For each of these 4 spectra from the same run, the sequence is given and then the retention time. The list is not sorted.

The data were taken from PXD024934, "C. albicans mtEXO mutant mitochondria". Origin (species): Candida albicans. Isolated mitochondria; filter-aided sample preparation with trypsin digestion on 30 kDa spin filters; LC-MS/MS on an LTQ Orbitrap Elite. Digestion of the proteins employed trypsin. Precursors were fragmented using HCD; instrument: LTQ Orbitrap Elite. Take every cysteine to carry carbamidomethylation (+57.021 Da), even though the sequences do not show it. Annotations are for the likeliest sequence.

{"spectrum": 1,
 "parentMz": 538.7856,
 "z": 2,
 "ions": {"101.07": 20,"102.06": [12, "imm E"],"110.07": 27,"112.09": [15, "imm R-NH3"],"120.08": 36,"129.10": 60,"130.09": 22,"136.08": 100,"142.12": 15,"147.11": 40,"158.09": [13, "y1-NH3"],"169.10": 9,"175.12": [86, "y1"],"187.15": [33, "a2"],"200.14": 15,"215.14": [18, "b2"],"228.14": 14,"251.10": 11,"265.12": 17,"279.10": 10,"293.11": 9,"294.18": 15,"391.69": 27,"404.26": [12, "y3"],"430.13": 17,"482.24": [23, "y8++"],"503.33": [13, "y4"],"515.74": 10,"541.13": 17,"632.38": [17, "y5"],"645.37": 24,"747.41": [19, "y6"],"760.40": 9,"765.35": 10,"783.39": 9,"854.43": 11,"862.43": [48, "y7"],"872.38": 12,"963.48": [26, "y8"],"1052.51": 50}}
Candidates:
* LTDDEVTKR | almost certain
Elution time: 35.4 minutes

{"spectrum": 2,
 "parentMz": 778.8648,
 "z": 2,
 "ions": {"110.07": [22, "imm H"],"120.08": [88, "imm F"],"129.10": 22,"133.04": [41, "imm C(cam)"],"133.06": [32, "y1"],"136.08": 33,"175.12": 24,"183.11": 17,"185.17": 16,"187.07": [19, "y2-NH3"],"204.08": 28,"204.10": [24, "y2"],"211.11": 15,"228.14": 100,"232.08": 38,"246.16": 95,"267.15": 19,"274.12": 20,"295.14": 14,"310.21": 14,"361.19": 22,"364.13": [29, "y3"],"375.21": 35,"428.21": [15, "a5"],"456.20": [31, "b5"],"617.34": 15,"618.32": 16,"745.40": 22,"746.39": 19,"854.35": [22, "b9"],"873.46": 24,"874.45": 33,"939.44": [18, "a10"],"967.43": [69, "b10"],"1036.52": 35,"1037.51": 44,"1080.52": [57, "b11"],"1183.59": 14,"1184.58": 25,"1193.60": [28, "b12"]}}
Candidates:
* GGGFHPDEGILLCAN | almost certain
Elution time: 95.2 minutes

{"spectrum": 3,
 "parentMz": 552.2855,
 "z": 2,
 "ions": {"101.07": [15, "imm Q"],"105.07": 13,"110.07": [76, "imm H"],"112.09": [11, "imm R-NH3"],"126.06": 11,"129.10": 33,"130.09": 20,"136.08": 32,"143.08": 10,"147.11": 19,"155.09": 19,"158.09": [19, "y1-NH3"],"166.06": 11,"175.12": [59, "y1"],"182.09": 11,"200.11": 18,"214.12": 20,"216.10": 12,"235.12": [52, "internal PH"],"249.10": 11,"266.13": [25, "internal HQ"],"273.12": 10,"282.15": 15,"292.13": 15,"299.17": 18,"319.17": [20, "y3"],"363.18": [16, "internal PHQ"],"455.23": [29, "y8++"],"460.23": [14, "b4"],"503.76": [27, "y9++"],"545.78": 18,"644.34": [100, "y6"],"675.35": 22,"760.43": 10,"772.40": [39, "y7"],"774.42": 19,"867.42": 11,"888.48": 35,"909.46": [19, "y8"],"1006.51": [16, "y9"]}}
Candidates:
* PPHQPVEGSR | almost certain
Elution time: 30.7 minutes

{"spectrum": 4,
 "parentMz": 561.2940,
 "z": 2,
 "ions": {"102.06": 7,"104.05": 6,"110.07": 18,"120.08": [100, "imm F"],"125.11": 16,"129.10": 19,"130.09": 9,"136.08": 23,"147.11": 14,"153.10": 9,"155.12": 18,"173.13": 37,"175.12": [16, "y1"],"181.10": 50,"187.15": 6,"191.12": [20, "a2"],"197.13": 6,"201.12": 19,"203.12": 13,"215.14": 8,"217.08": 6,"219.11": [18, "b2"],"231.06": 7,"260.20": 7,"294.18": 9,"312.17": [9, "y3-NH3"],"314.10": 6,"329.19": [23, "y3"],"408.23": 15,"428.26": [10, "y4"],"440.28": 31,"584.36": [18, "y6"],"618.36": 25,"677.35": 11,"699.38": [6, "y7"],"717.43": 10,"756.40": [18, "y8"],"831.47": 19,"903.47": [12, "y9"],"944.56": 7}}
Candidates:
* FAFGDGVVPGR | almost certain
Elution time: 85.7 minutes